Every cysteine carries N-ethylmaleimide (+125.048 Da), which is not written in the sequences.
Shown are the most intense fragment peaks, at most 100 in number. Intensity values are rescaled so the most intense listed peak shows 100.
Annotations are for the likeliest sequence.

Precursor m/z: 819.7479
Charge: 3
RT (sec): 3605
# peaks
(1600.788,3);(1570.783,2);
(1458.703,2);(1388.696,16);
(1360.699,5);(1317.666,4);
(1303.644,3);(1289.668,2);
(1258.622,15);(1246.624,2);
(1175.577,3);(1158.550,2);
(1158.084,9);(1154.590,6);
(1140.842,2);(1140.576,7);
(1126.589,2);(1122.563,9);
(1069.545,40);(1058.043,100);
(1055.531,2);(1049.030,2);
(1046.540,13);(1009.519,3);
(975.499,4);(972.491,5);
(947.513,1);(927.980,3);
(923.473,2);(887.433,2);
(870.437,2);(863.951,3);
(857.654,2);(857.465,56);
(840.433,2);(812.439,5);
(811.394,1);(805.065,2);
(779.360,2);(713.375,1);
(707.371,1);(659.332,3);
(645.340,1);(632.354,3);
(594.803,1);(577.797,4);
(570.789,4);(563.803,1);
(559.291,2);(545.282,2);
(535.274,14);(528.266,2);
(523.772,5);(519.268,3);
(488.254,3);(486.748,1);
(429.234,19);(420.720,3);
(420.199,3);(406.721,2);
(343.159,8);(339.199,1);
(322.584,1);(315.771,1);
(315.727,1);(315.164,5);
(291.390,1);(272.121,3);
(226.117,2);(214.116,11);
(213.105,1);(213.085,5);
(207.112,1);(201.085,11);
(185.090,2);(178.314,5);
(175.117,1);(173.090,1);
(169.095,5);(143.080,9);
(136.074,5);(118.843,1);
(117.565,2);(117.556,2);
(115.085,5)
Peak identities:
ion	m/z
y1 +R	175.117
y3 +NM	420.199
y4 +V	519.268
y5 +L	632.354
y7 +PQ	857.465
y7^2	429.234
y8 +D	972.491
y8^2	486.748
y9 +P	1069.545
y9^2	535.274
y10 +A	1140.576
y10^2	570.789
y11 +Y	1303.644
y14 +PAV	1570.783
y15^2 +R	863.951
y16^2 +Q	927.980
y17^2 +Y	1009.519
y18^2 +P	1058.043
y19^2 +E	1122.563
y20^2 +A	1158.084
b2 +AA	143.080
b3 +A	214.116
b4 +E	343.159
b8	887.433
b10 +PA	1055.531
b10^2	528.266
b11 +V	1154.590
b11^2	577.797
b12 +Y	1317.666
b12^2	659.332
b13 +A	1388.696
b15 +PD	1600.788
y7-17	840.433
y7-17^2	420.720
y18-18^2	1049.030
a2	115.085
a4	315.164
a11	1126.589
a13	1360.699
int. PA	169.095
int. AE-28	173.090
int. PD-28	185.090
int. AE	201.085
int. PD	213.085
int. PQ	226.117
int. AAE	272.121
int. PQL	339.199
int. PYQR	545.282
int. PYQRPA	713.375
imm. Y	136.074
Peptide candidates:
* AAAEPYQRPAVYAPDPQLVNMR, probability 0.99
Intensity explained: 82%; Neutral mass: 2456.222 Da; Residues the ladder does not order: P9-A10, P16-Q17, N20-M21

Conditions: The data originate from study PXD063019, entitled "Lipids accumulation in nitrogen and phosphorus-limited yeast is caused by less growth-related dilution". Species listed for the study: Yarrowia lipolytica and Rhodotorula toruloides. Cryomilled cells lysed in SDS, reduced, NEM-alkylated, methanol-chloroform precipitated, UPS2 spiked, LysC/trypsin digested, medium-pH reverse-phase fractionated into 24 fractions; label-free DDA on nLC-1200 with Orbitrap Fusion Lumos, 90-min gradient. Protease for the digest: trypsin. Fragmentation by HCD.